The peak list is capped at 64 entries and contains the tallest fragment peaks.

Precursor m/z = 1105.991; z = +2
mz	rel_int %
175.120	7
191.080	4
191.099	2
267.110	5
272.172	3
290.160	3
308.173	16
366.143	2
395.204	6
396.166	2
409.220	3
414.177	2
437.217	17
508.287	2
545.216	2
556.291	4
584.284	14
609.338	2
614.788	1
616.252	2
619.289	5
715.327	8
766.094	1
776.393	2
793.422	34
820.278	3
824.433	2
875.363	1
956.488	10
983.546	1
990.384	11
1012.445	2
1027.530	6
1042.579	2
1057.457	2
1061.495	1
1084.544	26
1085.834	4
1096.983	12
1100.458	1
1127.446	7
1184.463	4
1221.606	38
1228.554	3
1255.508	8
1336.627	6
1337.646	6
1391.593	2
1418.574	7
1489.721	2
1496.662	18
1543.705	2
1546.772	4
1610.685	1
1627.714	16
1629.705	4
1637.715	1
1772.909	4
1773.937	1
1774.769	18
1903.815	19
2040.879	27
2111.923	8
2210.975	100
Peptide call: VAHEFMC(cam)DHGAYPSTLGYR
Reliability: confident, 99%
Modifications: carbamidomethylation on C7
Formula: C97H139N27O29S2
Share of listed intensity explained: 88%
Backbone bonds with an ion: 16 of 18
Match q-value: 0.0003
Source protein: Methionine aminopeptidase (map2, A0ABY3ZA35)
Position in protein: 80-98
Protein's organism: Streptomyces rimosus
Observed mass: 2209.967 Da
Fragment assignments:
m/z 175.120: y1
m/z 267.110: int. HE
m/z 290.160: b3-H2O
m/z 308.173: b3
m/z 395.204: y3
m/z 396.166: int. HEF-H2O
m/z 409.220: a4
m/z 414.177: int. HEF
m/z 437.217: b4
m/z 508.287: y4
m/z 545.216: int. HEFM
m/z 556.291: a5
m/z 584.284: b5
m/z 609.338: y5
m/z 715.327: b6
m/z 776.393: y7-NH3
m/z 793.422: y7
m/z 875.363: b7
m/z 956.488: y8
m/z 990.384: b8
m/z 1027.530: y9
m/z 1084.544: y10
m/z 1096.983: precursor-H2O++
m/z 1127.446: b9
m/z 1184.463: b10
m/z 1221.606: y11
m/z 1255.508: b11
m/z 1336.627: y12
m/z 1418.574: b12
m/z 1496.662: y13
m/z 1610.685: y14-NH3
m/z 1627.714: y14
m/z 1774.769: y15
m/z 1903.815: y16
m/z 2040.879: y17
m/z 2111.923: y18
m/z 2210.975: precursor

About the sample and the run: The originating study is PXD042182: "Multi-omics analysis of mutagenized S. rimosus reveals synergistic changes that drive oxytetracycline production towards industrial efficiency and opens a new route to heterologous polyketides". The sample under study is from Streptomyces rimosus subsp. rimosus. Sample conditions: material: cells. Proteolysis was carried out with trypsin. The mass spectrometer was Q Exactive HF. Where isotope peaks gave a fragment's charge, it was converted to its singly charged m/z.